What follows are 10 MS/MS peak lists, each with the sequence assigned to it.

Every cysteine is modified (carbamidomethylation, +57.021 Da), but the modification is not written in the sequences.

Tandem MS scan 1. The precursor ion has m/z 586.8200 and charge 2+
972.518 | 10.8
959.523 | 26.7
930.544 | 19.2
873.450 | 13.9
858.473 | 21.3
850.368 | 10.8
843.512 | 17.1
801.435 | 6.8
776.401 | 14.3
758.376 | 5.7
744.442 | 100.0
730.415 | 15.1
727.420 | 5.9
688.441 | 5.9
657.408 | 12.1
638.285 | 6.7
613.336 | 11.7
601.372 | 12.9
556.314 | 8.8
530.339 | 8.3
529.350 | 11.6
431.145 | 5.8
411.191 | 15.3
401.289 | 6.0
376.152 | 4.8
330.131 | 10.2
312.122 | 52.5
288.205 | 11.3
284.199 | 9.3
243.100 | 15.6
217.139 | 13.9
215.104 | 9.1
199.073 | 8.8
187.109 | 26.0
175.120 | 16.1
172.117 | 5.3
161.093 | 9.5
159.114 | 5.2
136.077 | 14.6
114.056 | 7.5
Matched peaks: 114.056 -> b1, 159.114 -> int(SV-CO), 175.120 -> y1, 187.109 -> int(SV), 215.104 -> a2, 243.100 -> b2, 288.205 -> y2, 312.122 -> b3-H2O, 330.131 -> b3, 401.289 -> y3, 411.191 -> b4-H2O, 529.350 -> y4, 657.408 -> y5, 727.420 -> y6-NH3, 744.442 -> y6, 843.512 -> y7, 930.544 -> y8
What it could be:
* [Acetyl]-AESVSQQILR [very strong]

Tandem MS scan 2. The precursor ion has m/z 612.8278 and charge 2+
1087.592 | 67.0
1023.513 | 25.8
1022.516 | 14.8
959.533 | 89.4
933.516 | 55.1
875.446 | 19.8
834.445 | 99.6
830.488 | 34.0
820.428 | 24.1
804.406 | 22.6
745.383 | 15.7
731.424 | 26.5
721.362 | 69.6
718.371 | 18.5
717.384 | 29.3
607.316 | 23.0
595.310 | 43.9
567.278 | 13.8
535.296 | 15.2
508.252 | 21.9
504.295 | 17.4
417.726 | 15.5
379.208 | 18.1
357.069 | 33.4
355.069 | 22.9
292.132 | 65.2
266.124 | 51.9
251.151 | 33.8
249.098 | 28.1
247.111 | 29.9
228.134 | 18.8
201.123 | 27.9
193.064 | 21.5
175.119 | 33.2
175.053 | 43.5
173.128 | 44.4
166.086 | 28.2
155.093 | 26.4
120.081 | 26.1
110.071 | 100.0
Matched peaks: 110.071 -> H immonium, 175.119 -> y1, 249.098 -> b2-NH3, 266.124 -> b2, 504.295 -> y4, 535.296 -> y9-H2O++, 721.362 -> b6, 731.424 -> y6, 820.428 -> b7, 830.488 -> y7, 959.533 -> y8, 1087.592 -> y9
What it could be:
* HQEVNLVVMR [very strong]

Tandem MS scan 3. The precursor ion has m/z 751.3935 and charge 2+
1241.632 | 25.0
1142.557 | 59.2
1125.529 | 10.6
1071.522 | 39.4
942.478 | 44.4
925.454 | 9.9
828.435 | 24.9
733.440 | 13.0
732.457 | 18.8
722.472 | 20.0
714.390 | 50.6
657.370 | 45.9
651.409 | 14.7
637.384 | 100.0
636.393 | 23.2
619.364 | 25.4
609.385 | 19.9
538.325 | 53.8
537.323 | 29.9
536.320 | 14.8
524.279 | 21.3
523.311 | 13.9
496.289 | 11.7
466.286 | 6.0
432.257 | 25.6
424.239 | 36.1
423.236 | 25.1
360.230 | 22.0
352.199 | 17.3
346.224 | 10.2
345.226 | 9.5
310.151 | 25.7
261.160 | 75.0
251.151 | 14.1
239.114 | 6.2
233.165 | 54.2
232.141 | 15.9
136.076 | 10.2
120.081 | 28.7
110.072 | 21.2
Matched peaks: 120.081 -> F immonium, 232.141 -> y2, 233.165 -> a2, 261.160 -> b2, 345.226 -> y3, 360.230 -> b3, 432.257 -> y4, 657.370 -> y7, 714.390 -> y8, 828.435 -> y9, 925.454 -> b9-NH3, 942.478 -> b9, 1071.522 -> y11, 1125.529 -> y12-NH3, 1142.557 -> y12, 1241.632 -> y13
What it could be:
* LFVAENNGPGASLGR [very strong]

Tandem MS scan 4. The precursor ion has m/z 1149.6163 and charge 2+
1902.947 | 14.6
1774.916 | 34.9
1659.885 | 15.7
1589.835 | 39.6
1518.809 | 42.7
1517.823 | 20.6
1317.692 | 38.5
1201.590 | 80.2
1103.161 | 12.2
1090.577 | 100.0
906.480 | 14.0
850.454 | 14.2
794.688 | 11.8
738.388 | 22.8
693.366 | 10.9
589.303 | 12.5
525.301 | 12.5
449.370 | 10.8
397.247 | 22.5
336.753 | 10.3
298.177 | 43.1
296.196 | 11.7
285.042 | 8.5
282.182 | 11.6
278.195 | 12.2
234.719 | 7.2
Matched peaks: 296.196 -> int(PVV), 298.177 -> b3, 397.247 -> b4, 525.301 -> b5, 693.366 -> b7-NH3, 738.388 -> y7, 850.454 -> b9-H2O, 906.480 -> y9, 1090.577 -> y11, 1201.590 -> y12-NH3, 1317.692 -> y13, 1517.823 -> y15, 1659.885 -> y17
What it could be:
* TPVVQNAASIVQPSPAHVGQQGL [strong]

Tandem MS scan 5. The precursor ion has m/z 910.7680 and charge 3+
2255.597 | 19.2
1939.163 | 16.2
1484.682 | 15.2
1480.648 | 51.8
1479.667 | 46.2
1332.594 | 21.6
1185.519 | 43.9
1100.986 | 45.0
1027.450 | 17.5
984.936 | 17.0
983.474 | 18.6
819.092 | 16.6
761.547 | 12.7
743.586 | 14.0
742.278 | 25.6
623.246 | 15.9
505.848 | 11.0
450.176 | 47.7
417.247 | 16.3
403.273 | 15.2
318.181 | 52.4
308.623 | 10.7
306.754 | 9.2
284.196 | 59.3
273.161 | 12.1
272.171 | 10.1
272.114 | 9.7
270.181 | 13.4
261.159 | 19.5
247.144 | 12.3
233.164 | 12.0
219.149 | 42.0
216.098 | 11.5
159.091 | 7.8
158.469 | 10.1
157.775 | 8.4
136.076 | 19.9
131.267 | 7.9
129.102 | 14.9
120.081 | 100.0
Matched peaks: 120.081 -> F immonium, 136.076 -> Y immonium, 216.098 -> int(SQ), 219.149 -> int(FV-CO), 233.164 -> int(LF-CO), 247.144 -> int(FV), 261.159 -> int(LF), 284.196 -> b3, 318.181 -> int(GLF), 417.247 -> int(GLFV), 450.176 -> y3, 742.278 -> y5, 1027.450 -> y16++, 1100.986 -> y17++, 1185.519 -> y9, 1332.594 -> y10, 1479.667 -> y11
What it could be:
* LGLFVFSQEMVFFSDLKYECRD [strong]

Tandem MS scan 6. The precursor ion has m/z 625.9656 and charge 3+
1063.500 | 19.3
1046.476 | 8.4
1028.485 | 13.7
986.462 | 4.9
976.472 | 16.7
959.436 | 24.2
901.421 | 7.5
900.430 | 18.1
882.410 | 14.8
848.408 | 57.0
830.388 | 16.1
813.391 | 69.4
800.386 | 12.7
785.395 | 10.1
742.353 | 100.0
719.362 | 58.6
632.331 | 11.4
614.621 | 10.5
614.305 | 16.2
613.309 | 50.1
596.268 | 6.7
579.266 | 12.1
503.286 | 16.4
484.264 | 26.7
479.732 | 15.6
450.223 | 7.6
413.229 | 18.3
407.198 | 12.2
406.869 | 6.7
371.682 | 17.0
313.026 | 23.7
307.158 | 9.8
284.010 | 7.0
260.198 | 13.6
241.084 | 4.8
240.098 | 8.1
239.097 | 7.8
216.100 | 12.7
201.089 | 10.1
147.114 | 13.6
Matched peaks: 147.114 -> y1, 201.089 -> int(AE), 216.100 -> int(SQ), 260.198 -> y2, 307.158 -> b5++, 371.682 -> b6++, 407.198 -> b7++, 413.229 -> b3, 479.732 -> y8-H2O++, 484.264 -> b4, 503.286 -> y4, 579.266 -> b10++, 613.309 -> b5, 632.331 -> y5, 719.362 -> y6, 742.353 -> b6, 785.395 -> a7, 813.391 -> b7, 830.388 -> y7-H2O, 848.408 -> y7, 882.410 -> b8-H2O, 900.430 -> b8, 959.436 -> y8-NH3, 976.472 -> y8, 1028.485 -> b9, 1046.476 -> y9-NH3, 1063.500 -> y9
What it could be:
* RQQAEEASQESENELK [very strong]

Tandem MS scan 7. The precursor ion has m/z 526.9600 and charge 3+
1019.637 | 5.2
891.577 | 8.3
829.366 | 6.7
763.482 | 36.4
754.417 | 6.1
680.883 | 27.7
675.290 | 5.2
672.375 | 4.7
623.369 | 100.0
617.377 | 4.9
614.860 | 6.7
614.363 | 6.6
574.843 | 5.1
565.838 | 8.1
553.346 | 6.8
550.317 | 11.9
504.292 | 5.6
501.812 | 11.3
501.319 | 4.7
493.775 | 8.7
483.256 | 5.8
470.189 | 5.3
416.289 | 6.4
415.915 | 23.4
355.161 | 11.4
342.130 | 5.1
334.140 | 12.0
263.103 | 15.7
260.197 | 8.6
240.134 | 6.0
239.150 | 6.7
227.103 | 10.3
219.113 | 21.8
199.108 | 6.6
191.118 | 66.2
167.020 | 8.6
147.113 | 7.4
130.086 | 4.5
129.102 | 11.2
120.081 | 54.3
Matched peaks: 120.081 -> F immonium, 129.102 -> y1-H2O, 130.086 -> y1-NH3, 147.113 -> y1, 191.118 -> a2, 199.108 -> int(PE-CO), 219.113 -> b2, 227.103 -> int(PE), 260.197 -> y2, 263.103 -> int(FD), 334.140 -> b3, 342.130 -> int(DPE), 355.161 -> int(PEQ), 415.915 -> y11+++, 416.289 -> y4, 470.189 -> int(DPEQ), 483.256 -> int(PEQK), 501.812 -> y9-NH3++, 504.292 -> int(PLHGV), 553.346 -> y5, 565.838 -> y10-H2O++, 574.843 -> y10++, 614.363 -> y11-H2O++, 614.860 -> y11-NH3++, 617.377 -> int(PLHGVL), 623.369 -> y11++, 672.375 -> y12-NH3++, 680.883 -> y12++, 754.417 -> y13++, 763.482 -> y7, 891.577 -> y8, 1019.637 -> y9
What it could be:
* AFDPEQKPLHGVLK [very strong]

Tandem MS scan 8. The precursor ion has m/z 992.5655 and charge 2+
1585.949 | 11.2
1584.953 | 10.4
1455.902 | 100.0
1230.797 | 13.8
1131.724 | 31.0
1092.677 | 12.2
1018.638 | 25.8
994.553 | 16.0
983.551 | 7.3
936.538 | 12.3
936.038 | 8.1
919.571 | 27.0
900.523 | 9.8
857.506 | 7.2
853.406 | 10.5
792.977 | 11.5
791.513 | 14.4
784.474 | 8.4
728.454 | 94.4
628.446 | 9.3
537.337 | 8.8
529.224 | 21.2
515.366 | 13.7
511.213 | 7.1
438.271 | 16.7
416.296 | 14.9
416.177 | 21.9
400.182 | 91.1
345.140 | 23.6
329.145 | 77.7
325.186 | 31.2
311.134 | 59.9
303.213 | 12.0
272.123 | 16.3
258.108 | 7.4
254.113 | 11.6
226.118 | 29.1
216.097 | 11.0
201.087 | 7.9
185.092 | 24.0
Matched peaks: 185.092 -> b2, 201.087 -> int(AE), 216.097 -> int(ASG), 226.118 -> int(PQ), 254.113 -> b3-H2O, 258.108 -> int(GAE), 272.123 -> b3, 303.213 -> y2, 311.134 -> b4-H2O, 325.186 -> int(PQV), 329.145 -> b4, 345.140 -> int(SGAE), 400.182 -> b5, 416.296 -> y3, 438.271 -> int(PQVL), 511.213 -> b6-H2O, 515.366 -> y4, 529.224 -> b6, 537.337 -> int(PQVLV), 628.446 -> y5, 728.454 -> y12++, 791.513 -> y6, 792.977 -> y13++, 853.406 -> b9, 900.523 -> y16++, 919.571 -> y7, 936.038 -> y17++, 936.538 -> y17++ isotope, 983.551 -> precursor-H2O++, 1018.638 -> y8, 1131.724 -> y9, 1230.797 -> y10, 1455.902 -> y12, 1584.953 -> y13, 1585.949 -> y13 isotope
What it could be:
* [Acetyl]-AASGAEPQVLVQYLVLRK [very strong]

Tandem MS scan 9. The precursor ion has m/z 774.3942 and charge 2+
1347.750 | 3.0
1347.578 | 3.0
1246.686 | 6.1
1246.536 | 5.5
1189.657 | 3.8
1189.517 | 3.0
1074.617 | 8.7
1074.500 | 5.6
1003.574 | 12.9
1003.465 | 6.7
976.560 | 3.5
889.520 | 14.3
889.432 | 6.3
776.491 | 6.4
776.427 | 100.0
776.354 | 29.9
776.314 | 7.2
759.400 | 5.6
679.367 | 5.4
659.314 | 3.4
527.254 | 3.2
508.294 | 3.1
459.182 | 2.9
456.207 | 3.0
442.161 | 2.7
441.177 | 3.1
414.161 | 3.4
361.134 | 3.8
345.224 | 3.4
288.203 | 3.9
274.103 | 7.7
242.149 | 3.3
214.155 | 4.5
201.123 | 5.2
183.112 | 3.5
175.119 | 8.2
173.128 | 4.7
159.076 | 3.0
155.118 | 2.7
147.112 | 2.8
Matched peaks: 173.128 -> a2, 175.119 -> y1, 183.112 -> b2-H2O, 201.123 -> b2, 288.203 -> y2, 345.224 -> y3, 456.207 -> b5-H2O
What it could be:
* LSTGDANLPGNYGLR [strong]

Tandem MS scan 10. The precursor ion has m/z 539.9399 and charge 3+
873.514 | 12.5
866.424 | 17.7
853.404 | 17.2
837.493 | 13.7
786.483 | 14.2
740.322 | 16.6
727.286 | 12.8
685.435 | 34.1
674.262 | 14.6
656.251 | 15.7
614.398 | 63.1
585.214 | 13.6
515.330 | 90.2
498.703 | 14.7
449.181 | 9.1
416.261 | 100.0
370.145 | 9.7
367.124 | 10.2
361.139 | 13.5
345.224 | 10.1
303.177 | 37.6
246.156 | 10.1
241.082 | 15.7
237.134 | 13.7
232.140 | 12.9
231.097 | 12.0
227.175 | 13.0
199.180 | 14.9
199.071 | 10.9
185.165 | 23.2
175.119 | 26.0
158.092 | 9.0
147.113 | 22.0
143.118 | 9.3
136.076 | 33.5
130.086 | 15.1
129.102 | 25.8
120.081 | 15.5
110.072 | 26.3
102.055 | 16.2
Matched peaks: 102.055 -> a1, 158.092 -> y1-NH3, 175.119 -> y1, 231.097 -> a2, 232.140 -> y2, 241.082 -> b2-H2O, 303.177 -> y3, 416.261 -> y4, 515.330 -> y5, 585.214 -> b6-H2O, 614.398 -> y6, 656.251 -> b7-H2O, 674.262 -> b7, 685.435 -> y7, 727.286 -> b8-H2O, 786.483 -> y8, 873.514 -> y9
What it could be:
* EEGSEAAASTAVVIAGR [very strong]

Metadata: organism=Homo sapiens. Dissociation method: HCD.